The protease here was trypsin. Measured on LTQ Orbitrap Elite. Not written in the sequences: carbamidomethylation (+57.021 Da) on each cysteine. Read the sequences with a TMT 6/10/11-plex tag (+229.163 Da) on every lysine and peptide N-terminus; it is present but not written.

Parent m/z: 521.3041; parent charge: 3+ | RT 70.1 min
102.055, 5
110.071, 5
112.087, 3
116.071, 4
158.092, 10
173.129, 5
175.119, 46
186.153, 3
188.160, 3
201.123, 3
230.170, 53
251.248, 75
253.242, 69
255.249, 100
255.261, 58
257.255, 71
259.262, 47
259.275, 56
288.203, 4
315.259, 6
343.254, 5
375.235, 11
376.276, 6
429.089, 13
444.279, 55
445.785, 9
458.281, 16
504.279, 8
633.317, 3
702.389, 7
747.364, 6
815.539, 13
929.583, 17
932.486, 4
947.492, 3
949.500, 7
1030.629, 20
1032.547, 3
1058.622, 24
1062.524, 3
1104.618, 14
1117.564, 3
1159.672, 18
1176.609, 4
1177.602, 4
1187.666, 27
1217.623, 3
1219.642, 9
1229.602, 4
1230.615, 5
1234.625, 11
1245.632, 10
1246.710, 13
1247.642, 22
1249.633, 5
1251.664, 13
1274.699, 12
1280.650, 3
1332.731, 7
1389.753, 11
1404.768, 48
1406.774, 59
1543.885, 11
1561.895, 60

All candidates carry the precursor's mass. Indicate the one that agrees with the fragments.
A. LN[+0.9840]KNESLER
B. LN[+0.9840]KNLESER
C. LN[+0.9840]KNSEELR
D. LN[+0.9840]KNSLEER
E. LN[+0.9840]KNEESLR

E, that is, LN[+0.9840]KNEESLR. b and y ions matched: 11 for A, 9 for B, 11 for C, 9 for D and 15 for E.

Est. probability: 0.99
Assigned peaks: {"102.055": "immonium E", "112.087": "immonium R-NH3", "158.092": "y1-NH3+", "175.119": "y1+", "230.170": "cleaved tag", "288.203": "y2+", "315.259": "a1+", "343.254": "b1+", "375.235": "y3+", "458.281": "b2+", "504.279": "y4+", "633.317": "y5+", "747.364": "y6+", "815.539": "b3+", "929.583": "b4+", "1030.629": "a5+", "1058.622": "b5+", "1104.618": "y7+", "1159.672": "a6+", "1187.666": "b6+", "1219.642": "y8+", "1246.710": "a7+", "1274.699": "b7+", "1561.895": "precursor+"}